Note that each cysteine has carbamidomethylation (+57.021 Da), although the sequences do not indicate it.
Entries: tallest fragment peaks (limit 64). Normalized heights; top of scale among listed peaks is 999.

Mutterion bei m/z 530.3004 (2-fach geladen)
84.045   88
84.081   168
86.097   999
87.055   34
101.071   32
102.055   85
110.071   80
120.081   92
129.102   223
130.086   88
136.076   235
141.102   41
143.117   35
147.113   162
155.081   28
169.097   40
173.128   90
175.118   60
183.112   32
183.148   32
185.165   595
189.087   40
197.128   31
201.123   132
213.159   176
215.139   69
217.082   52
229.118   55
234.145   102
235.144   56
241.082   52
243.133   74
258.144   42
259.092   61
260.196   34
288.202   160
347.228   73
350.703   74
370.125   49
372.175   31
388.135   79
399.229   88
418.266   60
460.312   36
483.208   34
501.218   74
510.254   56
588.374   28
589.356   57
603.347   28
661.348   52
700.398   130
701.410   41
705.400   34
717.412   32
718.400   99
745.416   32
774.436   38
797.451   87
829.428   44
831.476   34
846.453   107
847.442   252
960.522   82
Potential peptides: {"VLEEELISK": "very strong"}
Calculated mass: 1058.5859 Da; Precursor error: +0.3 ppm; Share of listed intensity explained: 66%; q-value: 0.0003; Source protein: CUL3 (MEDL_20679, A0A8S3RAM4); Organism: Mytilus edulis; Neutral mass: 1058.586 Da; Order not fixed by the main ion series: none
Peak labels: 84.045 (immonium E-H2O); 84.081 (immonium K-NH3); 86.097 (immonium L/I); 102.055 (immonium E); 129.102 (y1-H2O); 130.086 (y1-NH3); 147.113 (y1); 173.128 (int(IS-CO)); 183.112 (int(IS-H2O)); 185.165 (a2); 201.123 (int(IS)); 213.159 (b2); 215.139 (int(LE-CO)); 234.145 (y2); 241.082 (int(EE-H2O)); 243.133 (int(LE)); 259.092 (int(EE)); 347.228 (y3); 370.125 (int(EEE-H2O)); 372.175 (int(LEE)); 388.135 (int(EEE)); 460.312 (y4); 501.218 (int(LEEE)); 589.356 (y5); 718.400 (y6); 829.428 (y7-H2O); 847.442 (y7); 960.522 (y8)

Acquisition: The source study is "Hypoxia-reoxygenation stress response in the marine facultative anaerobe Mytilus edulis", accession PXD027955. The sample was sourced from Mytilus edulis. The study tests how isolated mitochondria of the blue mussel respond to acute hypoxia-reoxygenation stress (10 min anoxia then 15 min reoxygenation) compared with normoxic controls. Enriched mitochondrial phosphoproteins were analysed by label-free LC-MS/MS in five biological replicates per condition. The sample: material: digestive gland mitochondria; extract: phosphoprotein enrichment; treatment: hypoxia-reoxygenation (10 min anoxia, 15 min reoxygenation). Enzyme: trypsin. Instrument of acquisition: Q Exactive.